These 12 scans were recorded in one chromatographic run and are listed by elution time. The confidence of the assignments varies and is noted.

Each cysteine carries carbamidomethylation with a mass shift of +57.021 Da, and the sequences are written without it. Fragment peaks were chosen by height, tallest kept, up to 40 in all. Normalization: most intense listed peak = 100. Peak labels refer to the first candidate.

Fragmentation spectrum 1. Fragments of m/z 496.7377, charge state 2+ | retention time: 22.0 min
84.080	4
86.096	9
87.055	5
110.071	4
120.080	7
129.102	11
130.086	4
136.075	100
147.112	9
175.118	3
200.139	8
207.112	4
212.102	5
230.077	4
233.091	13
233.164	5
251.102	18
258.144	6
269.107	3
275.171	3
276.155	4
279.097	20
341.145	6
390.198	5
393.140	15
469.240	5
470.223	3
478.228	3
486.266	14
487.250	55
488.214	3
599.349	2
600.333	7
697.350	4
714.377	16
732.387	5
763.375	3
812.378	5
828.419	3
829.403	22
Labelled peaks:
* 147.112 = y1
* 276.155 = y2
* 390.198 = y3
* 487.250 = y4
* 600.333 = y5
* 714.377 = y6
* 829.403 = y7
* 279.097 = b2
* 393.140 = b3
* 129.102 = y1-H2O
* 130.086 = y1-NH3
* 258.144 = y2-H2O
* 469.240 = y4-H2O
* 470.223 = y4-NH3
* 697.350 = y6-NH3
* 812.378 = y7-NH3
* 488.214 = b4-H2O
* 251.102 = a2
* 212.102 = int(PN)
* 230.077 = int(DN)
* 341.145 = int(PNQ(deam))
* 84.080 = imm(K-NH3)
* 86.096 = imm(L/I)
* 87.055 = imm(N)
* 136.075 = imm(Y)
Assignment: YDNLPNQ(deam)K - 50%; alternatively YDNLPN(deam)QK - 45%
The peaks do not settle the modification site.

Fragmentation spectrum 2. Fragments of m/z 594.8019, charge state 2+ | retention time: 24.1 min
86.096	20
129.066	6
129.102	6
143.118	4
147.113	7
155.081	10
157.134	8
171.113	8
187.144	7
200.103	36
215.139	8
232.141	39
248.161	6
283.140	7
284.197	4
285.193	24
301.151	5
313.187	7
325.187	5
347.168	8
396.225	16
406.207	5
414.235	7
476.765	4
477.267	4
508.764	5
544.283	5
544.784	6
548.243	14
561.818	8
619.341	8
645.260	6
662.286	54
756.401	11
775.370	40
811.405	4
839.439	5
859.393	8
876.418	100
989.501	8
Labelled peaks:
* 232.141 = y2
* 347.168 = y3
* 548.243 = y5
* 662.286 = y6
* 775.370 = y7
* 876.418 = y8
* 989.501 = y9
* 129.066 = b2
* 200.103 = b3
* 313.187 = b4
* 414.235 = b5
* 645.260 = y6-NH3
* 859.393 = y8-NH3
* 396.225 = b5-H2O
* 285.193 = a4
* 187.144 = int(IT-CO)
* 215.139 = int(IT)
* 86.096 = imm(L/I)
Assignment: AGAITINSNN(deam)GR - 99%
Formula: C47H81N17O19; Intensity explained: 75%; Residues the ladder does not order: A1-G2, S8-N9, G11-R12

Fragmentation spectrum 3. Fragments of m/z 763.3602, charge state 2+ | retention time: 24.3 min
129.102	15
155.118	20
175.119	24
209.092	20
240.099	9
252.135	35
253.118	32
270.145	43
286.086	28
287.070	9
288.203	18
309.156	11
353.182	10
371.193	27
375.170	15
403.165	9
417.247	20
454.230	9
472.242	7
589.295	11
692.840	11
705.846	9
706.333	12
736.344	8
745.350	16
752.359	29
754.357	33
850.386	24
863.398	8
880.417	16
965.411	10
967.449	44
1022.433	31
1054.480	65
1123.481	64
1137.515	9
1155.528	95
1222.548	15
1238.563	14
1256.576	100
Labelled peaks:
* 175.119 = y1
* 288.203 = y2
* 417.247 = y3
* 589.295 = y5
* 752.359 = y6
* 880.417 = y7
* 967.449 = y8
* 1054.480 = y9
* 1155.528 = y10
* 1256.576 = y11
* 692.840 = y12(2+)
* 270.145 = b2
* 371.193 = b3
* 472.242 = b4
* 863.398 = y7-NH3
* 1137.515 = y10-H2O
* 1238.563 = y11-H2O
* 252.135 = b2-H2O
* 253.118 = b2-NH3
* 353.182 = b3-H2O
* 454.230 = b4-H2O
* 754.357 = p-H2O(2+)
Assignment: (+26)-DKTTSSQYGDELR - 90%
Intensity explained: 67%; Residues the ladder does not order: G9-D10

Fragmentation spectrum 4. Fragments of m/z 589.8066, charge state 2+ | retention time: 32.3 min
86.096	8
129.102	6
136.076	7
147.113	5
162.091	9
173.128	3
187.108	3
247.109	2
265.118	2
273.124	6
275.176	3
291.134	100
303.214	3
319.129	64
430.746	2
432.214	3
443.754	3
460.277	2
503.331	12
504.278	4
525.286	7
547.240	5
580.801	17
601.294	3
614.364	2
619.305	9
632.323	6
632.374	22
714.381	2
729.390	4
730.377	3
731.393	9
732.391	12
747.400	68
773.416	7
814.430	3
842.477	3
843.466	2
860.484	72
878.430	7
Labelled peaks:
* 147.113 = y1
* 303.214 = y2
* 503.331 = y4
* 632.374 = y5
* 747.400 = y6
* 860.484 = y7
* 430.746 = y7(2+)
* 319.129 = b2
* 432.214 = b3
* 547.240 = b4
* 129.102 = y1-H2O
* 614.364 = y5-H2O
* 729.390 = y6-H2O
* 730.377 = y6-NH3
* 842.477 = y7-H2O
* 843.466 = y7-NH3
* 291.134 = a2
* 580.801 = p-H2O(2+)
* 86.096 = imm(L/I)
* 136.076 = imm(Y)
Assignment: (+26)-EYIDESLRK - 65%; alternatively none of these - 35%

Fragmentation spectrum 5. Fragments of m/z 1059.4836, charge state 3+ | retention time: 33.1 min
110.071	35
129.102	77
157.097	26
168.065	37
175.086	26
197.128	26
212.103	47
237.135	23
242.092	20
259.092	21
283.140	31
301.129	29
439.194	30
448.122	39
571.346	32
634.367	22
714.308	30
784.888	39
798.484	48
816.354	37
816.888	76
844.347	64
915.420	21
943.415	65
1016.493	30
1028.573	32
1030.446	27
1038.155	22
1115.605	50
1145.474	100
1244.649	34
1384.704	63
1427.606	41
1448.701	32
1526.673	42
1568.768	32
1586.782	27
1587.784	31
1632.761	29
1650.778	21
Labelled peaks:
* 571.346 = y5
* 798.484 = y7
* 1028.573 = y9
* 1115.605 = y10
* 1244.649 = y11
* 1650.778 = y14
* 1016.493 = y18(2+)
* 157.097 = b2
* 844.347 = b7
* 943.415 = b8
* 1030.446 = b9
* 1145.474 = b10
* 1427.606 = b13
* 714.308 = b13(2+)
* 1526.673 = b14
* 1632.761 = y14-H2O
* 816.888 = y14-H2O(2+)
* 129.102 = a2
* 816.354 = a7
* 915.420 = a8
* 197.128 = int(PV)
* 212.103 = int(PN)
* 237.135 = int(HV)
* 259.092 = int(EE)
* 283.140 = int(PNA)
* 301.129 = int(YH)
* 439.194 = int(HVSD)
* 110.071 = imm(H)
Assignment: GVEEEYHVSDPNAVW(diox)GMESTEARPVVEK - 20%; alternatively GVEEEYHVSDPNAVWGM(diox)ESTEARPVVEK - 20%; alternatively none of these - 60%
The peaks do not settle the modification site.

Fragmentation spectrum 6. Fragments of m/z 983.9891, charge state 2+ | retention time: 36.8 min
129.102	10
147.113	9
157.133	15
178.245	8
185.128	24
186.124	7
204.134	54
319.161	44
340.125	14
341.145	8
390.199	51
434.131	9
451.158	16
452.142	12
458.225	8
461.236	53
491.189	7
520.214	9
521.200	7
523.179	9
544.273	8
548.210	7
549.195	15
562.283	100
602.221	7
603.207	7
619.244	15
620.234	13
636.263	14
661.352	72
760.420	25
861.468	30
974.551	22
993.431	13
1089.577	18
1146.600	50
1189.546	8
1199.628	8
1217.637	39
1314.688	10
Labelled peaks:
* 147.113 = y1
* 204.134 = y2
* 319.161 = y3
* 390.199 = y4
* 461.236 = y5
* 562.283 = y6
* 661.352 = y7
* 760.420 = y8
* 861.468 = y9
* 974.551 = y10
* 1089.577 = y11
* 1146.600 = y12
* 1217.637 = y13
* 1314.688 = y14
* 185.128 = b2
* 993.431 = b10
* 129.102 = y1-H2O
* 186.124 = y2-H2O
* 544.273 = y6-H2O
* 1199.628 = y13-H2O
* 636.263 = b6-NH3
* 1189.546 = b12-H2O
* 157.133 = a2
* 340.125 = int(ND(-h2o)Q)
* 341.145 = int(PAGD)
Assignment: LAEND(-h2o)QPAGDLTVVTAADGK - 65%; alternatively LAE(-h2o)NDQPAGDLTVVTAADGK - 20%; alternatively none of these - 15%
The peaks do not settle the modification site.

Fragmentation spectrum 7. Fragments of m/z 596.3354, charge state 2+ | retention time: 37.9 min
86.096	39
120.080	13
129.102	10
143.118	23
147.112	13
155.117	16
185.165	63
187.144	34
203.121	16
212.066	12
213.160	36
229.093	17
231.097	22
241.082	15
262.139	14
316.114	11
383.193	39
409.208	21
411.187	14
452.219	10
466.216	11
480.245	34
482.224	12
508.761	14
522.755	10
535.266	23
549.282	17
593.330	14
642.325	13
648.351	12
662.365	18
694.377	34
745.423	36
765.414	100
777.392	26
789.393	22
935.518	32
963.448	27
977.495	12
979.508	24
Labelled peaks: -
Assignment: no peptide assigned

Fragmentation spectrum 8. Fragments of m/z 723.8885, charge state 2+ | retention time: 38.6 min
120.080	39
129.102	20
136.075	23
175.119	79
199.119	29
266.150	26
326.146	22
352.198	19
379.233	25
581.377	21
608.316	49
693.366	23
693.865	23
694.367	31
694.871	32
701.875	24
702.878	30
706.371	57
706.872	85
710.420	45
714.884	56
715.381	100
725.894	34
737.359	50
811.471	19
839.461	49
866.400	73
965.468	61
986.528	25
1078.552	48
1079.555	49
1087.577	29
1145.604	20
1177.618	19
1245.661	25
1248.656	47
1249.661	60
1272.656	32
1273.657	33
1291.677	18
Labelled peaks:
* 175.119 = y1
* 608.316 = y5
* 737.359 = y6
* 866.400 = y7
* 965.468 = y8
* 1078.552 = y9
* 1177.618 = y10
* 1248.656 = y11
* 199.119 = b1
* 581.377 = b5
* 710.420 = b6
* 839.461 = b7
* 986.528 = b8
* 1087.577 = b9
* 1272.656 = b11
* 352.198 = b3-NH3
* 811.471 = a7
* 714.884 = p-H2O(2+)
* 715.381 = p-NH3(2+)
* 120.080 = imm(F)
* 1079.555 = y9 iso1
* 1249.661 = y11 iso1
* 1273.657 = b11 iso1
Assignment: (ac)-RAVLVEEFTGQR - 90%
Formula: C63H103N19O20; Intensity explained: 66%; Residues the ladder does not order: G10-Q11

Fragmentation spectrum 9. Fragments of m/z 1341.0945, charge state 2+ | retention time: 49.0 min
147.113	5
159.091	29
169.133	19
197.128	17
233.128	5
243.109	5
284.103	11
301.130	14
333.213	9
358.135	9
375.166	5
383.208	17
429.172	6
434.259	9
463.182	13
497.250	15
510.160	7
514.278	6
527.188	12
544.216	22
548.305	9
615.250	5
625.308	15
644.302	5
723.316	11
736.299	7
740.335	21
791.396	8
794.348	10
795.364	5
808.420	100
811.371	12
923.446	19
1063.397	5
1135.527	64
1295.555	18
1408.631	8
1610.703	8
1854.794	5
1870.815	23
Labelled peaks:
* 147.113 = y1
* 333.213 = y3
* 434.259 = y4
* 548.305 = y5
* 808.420 = y7
* 923.446 = y8
* 1135.527 = y10
* 1295.555 = y11
* 1408.631 = y12
* 1610.703 = y14
* 1870.815 = y16
* 197.128 = b2
* 383.208 = b3
* 497.250 = b4
* 625.308 = b5
* 740.335 = b6
* 811.371 = b7
* 791.396 = y7-NH3
* 723.316 = b6-NH3
* 794.348 = b7-NH3
* 169.133 = a2
* 243.109 = int(NQ)
* 301.130 = int(WN)
* 358.135 = int(NQD)
* 375.166 = int(PYN)
* 429.172 = int(NQDA)
* 463.182 = int(PYSD)
* 544.216 = int(WNQD)
* 736.299 = int(PYSDLC)
* 159.091 = imm(W)
Assignment: (+26)-AVWNQDAPYSDLCPDDPYNTSVK - 90%
Intensity explained: 89%; Residues the ladder does not order: A1-V2, P8-Y9, S10-D11, P14-D15, P17-Y18, S21-V22

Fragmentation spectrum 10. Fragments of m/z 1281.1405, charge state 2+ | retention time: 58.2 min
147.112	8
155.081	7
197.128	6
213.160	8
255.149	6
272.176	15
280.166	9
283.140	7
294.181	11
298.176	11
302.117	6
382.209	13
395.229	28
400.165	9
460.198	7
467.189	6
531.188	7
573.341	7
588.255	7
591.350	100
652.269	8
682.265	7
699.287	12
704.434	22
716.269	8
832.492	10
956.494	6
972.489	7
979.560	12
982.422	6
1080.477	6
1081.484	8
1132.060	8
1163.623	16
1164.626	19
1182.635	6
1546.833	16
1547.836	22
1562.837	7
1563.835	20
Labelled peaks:
* 147.112 = y1
* 294.181 = y2
* 395.229 = y3
* 591.350 = y5
* 704.434 = y6
* 832.492 = y7
* 979.560 = y8
* 1546.833 = y13
* 573.341 = y5-H2O
* 972.489 = y17-NH3(2+)
* 272.176 = a2
* 155.081 = int(PG)
* 197.128 = int(PV)
* 280.166 = int(PVT-H2O)
* 283.140 = int(GQP)
* 298.176 = int(PVT)
* 302.117 = int(PGM(ox))
* 382.209 = int(PANV)
* 531.188 = int(PGM(ox)NN(deam))
* 1547.836 = y13 iso1
Assignment: WIPGM(ox)NN(deam)GQPANVWFQLPVTFK - 35%; alternatively WIPGM(ox)N(deam)NGQPANVWFQLPVTFK - 25%; alternatively WIPGM(ox)NNGQPANVWFQLPVTFK at M+1 - 10%; alternatively WIPGM(ox)NNGQPAN(deam)VWFQLPVTFK - 5%; alternatively none of these - 25%

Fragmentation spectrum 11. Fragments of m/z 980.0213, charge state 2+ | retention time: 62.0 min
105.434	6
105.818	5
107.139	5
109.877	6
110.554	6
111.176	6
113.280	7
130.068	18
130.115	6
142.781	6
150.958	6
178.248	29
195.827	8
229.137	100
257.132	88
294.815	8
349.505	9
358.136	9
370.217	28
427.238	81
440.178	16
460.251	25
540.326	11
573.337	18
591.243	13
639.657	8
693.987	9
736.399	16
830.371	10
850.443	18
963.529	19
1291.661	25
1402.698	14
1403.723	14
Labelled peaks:
* 460.251 = y4
* 573.337 = y5
* 736.399 = y6
* 850.443 = y7
* 963.529 = y8
* 1291.661 = y12
* 257.132 = b2
* 370.217 = b3
* 427.238 = b4
* 540.326 = b5
* 1402.698 = y13-NH3
* 229.137 = a2
* 358.136 = int(QGGD)
Assignment: (+26)-VMLGIQGGDVLNYINAQK - 90%
Intensity explained: 69%; Residues the ladder does not order: V1-M2, G7-V10, N15-K18

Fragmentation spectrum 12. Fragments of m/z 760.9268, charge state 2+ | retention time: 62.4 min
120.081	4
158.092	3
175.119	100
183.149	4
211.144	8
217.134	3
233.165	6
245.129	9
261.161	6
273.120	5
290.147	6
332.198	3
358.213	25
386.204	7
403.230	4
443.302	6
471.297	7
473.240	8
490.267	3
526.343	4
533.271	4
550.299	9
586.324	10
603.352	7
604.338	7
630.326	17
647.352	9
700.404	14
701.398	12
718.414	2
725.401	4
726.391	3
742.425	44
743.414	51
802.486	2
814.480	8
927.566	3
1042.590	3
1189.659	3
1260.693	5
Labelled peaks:
* 175.119 = y1
* 701.398 = y6
* 814.480 = y7
* 927.566 = y8
* 1042.590 = y9
* 1189.659 = y10
* 1260.693 = y11
* 261.161 = b2
* 332.198 = b3
* 158.092 = y1-NH3
* 586.324 = y10-H2O(2+)
* 233.165 = a2
* 120.081 = imm(F)
Assignment: LFAFDILGLVNE(me)R - 85%; alternatively none of these - 15%
Formula: C72H113N17O19; Intensity explained: 37%; Residues the ladder does not order: L1-F2, G8-E12

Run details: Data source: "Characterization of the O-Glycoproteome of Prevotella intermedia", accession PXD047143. The sample comes from Prevotella intermedia ATCC 25611 = DSM 20706. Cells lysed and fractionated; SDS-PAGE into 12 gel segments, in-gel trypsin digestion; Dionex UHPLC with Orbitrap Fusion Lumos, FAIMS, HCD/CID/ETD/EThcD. Recorded for this sample: strain: ATCC 25611. The digestion used trypsin. Measurements were performed with Orbitrap Fusion Lumos as the instrument.